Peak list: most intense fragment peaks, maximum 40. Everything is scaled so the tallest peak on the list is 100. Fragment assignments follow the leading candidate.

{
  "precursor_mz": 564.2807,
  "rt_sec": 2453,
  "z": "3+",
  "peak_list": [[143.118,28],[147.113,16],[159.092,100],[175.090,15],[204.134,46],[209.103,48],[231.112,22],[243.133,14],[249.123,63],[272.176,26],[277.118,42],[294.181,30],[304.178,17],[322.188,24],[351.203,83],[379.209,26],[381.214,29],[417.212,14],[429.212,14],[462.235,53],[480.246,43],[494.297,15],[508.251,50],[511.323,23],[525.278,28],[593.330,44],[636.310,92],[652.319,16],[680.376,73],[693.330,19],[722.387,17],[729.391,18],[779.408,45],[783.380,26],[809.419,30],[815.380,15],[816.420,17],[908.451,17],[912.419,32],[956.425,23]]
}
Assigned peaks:
y1 204.134
y2 351.203
y3 480.246
y4 593.330
y5 779.408
y6 908.451
b2 209.103
b3 322.188
b4 379.209
b5 508.251
b6 636.310
b7 783.380
b8 912.419
y3-H2O 462.235
b3-H2O 304.178
int IE 243.133
int FE-CO 249.123
int FE 277.118
int EWI 429.212
Imm-W 159.092
Rank 1: HAIGEQFEWIEFK(cam)
Confidence: 70%
Other contenders: HAIGEQFEWIE(cam)FK - 5%
The fragments leave the site open.
Measured neutral mass: 1689.820 Da

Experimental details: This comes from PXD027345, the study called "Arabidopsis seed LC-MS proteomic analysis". Sample from Arabidopsis thaliana. The sample: strain: Columbia-0; material: germinating seeds; genotype: wild type; extract: total protein, chloroform/methanol precipitation, tryptic digest. The sample was digested using trypsin. Spectra were acquired by HCD fragmentation; the instrument was Q Exactive HF.